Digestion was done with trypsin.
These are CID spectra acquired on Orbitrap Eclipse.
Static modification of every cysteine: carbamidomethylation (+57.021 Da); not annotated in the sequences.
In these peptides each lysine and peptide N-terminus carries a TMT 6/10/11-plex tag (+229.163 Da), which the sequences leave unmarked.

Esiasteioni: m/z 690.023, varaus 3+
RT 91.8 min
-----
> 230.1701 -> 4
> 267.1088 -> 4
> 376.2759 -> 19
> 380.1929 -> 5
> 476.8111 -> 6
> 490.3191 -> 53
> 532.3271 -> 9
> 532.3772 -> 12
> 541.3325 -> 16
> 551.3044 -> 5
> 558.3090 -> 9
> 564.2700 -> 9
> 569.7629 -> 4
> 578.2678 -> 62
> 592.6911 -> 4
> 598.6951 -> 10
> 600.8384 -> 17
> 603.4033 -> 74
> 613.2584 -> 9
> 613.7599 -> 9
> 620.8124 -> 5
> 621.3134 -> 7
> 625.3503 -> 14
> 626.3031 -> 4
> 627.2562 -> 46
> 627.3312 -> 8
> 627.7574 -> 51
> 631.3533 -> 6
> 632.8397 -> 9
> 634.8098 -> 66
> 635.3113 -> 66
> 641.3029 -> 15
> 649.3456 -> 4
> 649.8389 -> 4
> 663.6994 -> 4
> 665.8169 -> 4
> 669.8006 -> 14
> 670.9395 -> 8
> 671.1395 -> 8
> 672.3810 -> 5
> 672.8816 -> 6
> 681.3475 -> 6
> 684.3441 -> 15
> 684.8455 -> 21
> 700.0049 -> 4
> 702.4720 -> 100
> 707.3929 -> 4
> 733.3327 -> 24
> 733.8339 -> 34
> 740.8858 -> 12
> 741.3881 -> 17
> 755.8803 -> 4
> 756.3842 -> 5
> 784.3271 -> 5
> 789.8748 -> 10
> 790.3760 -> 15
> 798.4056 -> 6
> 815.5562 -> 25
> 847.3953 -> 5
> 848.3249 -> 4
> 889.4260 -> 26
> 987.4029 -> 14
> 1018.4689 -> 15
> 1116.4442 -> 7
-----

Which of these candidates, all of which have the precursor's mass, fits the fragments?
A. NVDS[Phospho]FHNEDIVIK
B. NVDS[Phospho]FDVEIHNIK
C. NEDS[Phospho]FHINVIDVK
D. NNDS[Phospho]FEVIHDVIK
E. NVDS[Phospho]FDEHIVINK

(E)

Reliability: confident, 99%
Peaks accounted for:
230.17: cleaved tag
267.11: EH internal
376.28: y1+
380.19: EHI internal
476.81: y6++
490.32: y2+
532.33: y7-H2O++
541.33: y7++
558.31: b3+
578.27: b8-H3PO4++
603.40: y3+
627.26: b8++
627.33: b4-H3PO4+
627.76: b8++ iso1
634.81: b9-H3PO4++
635.31: b9-H3PO4++ iso1
672.38: y9++
672.88: y9++ iso1
684.34: precursor-NH3+++
702.47: y4+
733.33: b10++
733.83: b10++ iso1
740.89: b11-H3PO4++
741.39: b11-H3PO4++ iso1
755.88: y10++
756.38: y10++ iso1
789.87: b11++
790.38: b11++ iso1
815.56: y5+
889.43: b6-H3PO4+
987.40: b6+
1018.47: b7-H3PO4+
1116.44: b7+